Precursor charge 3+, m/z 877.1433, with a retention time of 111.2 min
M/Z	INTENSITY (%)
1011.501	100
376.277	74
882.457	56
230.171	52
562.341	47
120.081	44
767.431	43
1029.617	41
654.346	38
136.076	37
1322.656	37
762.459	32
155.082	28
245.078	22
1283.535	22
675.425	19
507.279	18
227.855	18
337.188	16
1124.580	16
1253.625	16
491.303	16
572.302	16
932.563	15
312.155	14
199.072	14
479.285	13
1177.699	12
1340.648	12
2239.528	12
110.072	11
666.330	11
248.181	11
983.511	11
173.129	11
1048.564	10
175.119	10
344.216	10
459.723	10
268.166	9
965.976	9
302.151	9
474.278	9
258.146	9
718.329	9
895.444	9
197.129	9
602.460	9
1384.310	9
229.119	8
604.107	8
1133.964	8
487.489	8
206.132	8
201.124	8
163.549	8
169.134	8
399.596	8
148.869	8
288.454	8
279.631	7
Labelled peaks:
mz,ion
1011.501,b6
376.277,y1
882.457,b5
230.171,cleaved tag
562.341,y3
120.081,Imm-F
767.431,b4
1029.617,y8
654.346,b3
136.076,Imm-Y
1322.656,b9-18
762.459,y5
155.082,int. PG
245.078,int. DE
675.425,y4
507.279,b2
1124.580,b7
1253.625,b8
491.303,y2
932.563,y7
479.285,a2
983.511,a6
173.129,int. SI-28
344.216,b1
268.166,int. PGL
302.151,int. FPG
474.278,y2-17
258.146,int. GLS
229.119,int. ID
201.124,int. SI
Best candidate: (+229.16)-NYFIDEIESIFPGLSLADK(+229.16) [0.99]
Modifications: a TMT 6/10/11-plex tag on the N-terminus and a TMT 6/10/11-plex tag on K19
Molecular formula: C117[13C]8H191N23[15N]2O36
Mass error: -0.5 ppm
Matched intensity: 72%
From protein: MICOS complex subunit Mic60 (Mitofilin, P91928)
Protein positions: 361-379
Protein's organism: Drosophila melanogaster
Precursor neutral mass: 2628.408 Da
Stretches of unproven order: S9-F11, G13-L14

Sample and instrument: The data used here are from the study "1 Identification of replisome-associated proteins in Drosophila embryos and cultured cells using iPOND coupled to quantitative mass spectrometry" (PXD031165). Derived from Drosophila melanogaster. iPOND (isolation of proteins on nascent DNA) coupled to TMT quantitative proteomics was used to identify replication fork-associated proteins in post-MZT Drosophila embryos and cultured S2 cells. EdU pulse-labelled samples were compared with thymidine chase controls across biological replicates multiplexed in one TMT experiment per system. Conditions of this sample: extract: iPOND streptavidin pull-down of EdU-labelled nascent chromatin; multiplexed conditions: EdU pulse and thymidine chase replicates. Digestion protease: trypsin. Fragmentation mode: HCD.